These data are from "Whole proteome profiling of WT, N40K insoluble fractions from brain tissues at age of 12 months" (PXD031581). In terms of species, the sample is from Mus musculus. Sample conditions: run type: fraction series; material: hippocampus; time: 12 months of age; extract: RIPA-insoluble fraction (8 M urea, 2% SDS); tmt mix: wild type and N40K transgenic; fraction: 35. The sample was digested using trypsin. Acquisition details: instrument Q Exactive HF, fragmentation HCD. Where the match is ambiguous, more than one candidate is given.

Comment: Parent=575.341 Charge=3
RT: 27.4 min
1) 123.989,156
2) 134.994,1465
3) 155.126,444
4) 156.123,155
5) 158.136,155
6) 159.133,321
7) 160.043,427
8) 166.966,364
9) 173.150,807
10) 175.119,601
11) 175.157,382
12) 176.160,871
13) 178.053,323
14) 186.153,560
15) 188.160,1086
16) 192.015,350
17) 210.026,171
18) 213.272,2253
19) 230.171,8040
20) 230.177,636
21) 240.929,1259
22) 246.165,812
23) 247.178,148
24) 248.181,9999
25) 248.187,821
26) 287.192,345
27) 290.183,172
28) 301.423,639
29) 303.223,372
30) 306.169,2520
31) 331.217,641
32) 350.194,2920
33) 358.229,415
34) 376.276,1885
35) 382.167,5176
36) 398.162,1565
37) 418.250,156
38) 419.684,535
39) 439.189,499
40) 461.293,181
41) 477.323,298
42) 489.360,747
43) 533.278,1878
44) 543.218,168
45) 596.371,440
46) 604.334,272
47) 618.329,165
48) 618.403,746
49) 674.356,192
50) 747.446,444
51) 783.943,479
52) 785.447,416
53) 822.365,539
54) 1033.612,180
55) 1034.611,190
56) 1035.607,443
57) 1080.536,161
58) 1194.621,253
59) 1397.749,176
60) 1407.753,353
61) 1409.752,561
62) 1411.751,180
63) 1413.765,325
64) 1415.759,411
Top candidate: (+229.16)-TSDSK(+229.16)EEIK(+229.16), good, 90%
PTMs: a TMT 6/10/11-plex tag on the N-terminus, a TMT 6/10/11-plex tag on K5 and a TMT 6/10/11-plex tag on K9 | Molecular formula: C66[13C]12H133N14[15N]3O25 | Theoretical neutral mass: 1722.9972 Da | Intensity explained: 26% | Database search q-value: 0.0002 | Residues the ladder does not order: S4-K5
Identified fragments: 376.276 [y(1)], 489.360 [y(2)], 618.403 [y(3)], 747.446 [y(4)], 596.371 [y(6)^2], 331.217 [b(1)], 418.250 [b(2)], 533.278 [b(3)], 618.329 [b(7)^2], 303.223 [a(1)], 230.171 [cleaved tag]